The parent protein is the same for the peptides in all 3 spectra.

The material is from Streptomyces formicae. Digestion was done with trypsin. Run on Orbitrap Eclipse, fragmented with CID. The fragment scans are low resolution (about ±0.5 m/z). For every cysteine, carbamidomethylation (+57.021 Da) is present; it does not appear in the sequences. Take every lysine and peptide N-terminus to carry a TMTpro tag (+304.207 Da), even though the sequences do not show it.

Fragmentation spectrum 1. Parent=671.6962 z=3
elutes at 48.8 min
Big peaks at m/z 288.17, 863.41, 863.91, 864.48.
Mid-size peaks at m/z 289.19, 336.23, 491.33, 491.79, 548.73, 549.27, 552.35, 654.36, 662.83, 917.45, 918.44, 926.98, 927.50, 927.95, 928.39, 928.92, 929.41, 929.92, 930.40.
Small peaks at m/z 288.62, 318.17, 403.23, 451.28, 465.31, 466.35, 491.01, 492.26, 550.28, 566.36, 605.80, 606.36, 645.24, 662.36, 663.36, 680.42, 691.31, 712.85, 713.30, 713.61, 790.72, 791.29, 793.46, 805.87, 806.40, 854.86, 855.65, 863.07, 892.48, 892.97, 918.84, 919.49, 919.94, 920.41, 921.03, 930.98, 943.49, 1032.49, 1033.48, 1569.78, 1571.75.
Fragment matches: {"y(2) +IR": 288.17, "y(8)": 917.45, "y(9) +D": 1032.49, "b(3)++ +EKD": 491.33, "b(4)++ +D": 549.27, "b(5)++ +N": 605.80, "b(6)++ +L": 662.36, "b(9)++ +TGE": 805.87, "b(10)++ +D": 863.91}
Match: EKDDNLTGEDIR
Estimated probability: 0.99
Also possible: none found

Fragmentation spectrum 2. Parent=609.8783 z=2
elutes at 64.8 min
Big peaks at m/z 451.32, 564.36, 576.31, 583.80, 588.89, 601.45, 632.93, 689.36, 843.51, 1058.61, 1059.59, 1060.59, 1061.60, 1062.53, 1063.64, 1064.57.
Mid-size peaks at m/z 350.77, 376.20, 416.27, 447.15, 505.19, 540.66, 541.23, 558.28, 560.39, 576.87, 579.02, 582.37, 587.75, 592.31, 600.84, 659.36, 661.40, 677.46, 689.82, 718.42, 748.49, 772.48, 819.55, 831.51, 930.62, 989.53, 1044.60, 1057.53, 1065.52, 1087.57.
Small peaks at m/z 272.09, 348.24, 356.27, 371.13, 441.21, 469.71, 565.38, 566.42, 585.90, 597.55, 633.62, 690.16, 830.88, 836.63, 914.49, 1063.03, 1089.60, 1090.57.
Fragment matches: {"y(5)": 558.28, "y(6) +T": 659.36, "y(7) +L": 772.48, "y(8) +A": 843.51, "b(1) +A": 376.20, "b(2) +A": 447.15, "b(3) +L": 560.39, "b(4) +T": 661.40, "b(5) +G": 718.42, "b(6) +L": 831.51, "b(7) +V": 930.62, "b(8) +N": 1044.60, "y(2)-NH3": 272.09, "y(3)-NH3": 371.13, "y(5)-NH3": 541.23, "a(1)": 348.24, "p-H2O++": 600.84}
Match: AALTGLVNR
Estimated probability: 0.99
Also possible: none found

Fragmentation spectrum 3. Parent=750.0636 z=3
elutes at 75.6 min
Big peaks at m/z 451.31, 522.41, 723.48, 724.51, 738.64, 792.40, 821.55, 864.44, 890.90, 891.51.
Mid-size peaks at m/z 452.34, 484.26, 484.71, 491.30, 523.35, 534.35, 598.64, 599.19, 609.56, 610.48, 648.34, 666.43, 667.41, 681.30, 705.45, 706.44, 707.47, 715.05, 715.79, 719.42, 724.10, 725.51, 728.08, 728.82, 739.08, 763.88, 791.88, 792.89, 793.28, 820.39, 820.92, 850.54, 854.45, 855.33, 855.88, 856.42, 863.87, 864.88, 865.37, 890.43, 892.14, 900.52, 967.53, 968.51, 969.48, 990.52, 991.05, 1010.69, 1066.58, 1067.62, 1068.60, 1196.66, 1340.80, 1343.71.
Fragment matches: {"y(1) +K": 451.31, "y(2) +A": 522.41, "y(3) +S": 609.56, "y(4) +G": 666.43, "y(5) +G": 723.48, "b(4)": 854.45, "b(5) +I": 967.53, "b(6) +V": 1066.58, "b(10)++": 728.08, "b(11)++ +A": 763.88, "b(12)++ +G": 791.88, "b(13)++ +G": 820.39, "b(14)++ +S": 863.87, "y(4)-H2O": 648.34, "y(5)-H2O": 705.45, "b(15)-H2O++": 890.43, "y(1) isotope": 452.34, "y(3) isotope": 610.48}
Match: CEIFIVEGDSAGGSAK
Estimated probability: 0.99
Also possible: none found

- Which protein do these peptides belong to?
  DNA gyrase subunit B (gyrB, A0ABY3WC08).

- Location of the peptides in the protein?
  AALTGLVNR (339-347), EKDDNLTGEDIR (357-368), CEIFIVEGDSAGGSAK (470-485).

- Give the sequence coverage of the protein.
  5%, that is 37 of 691 residues.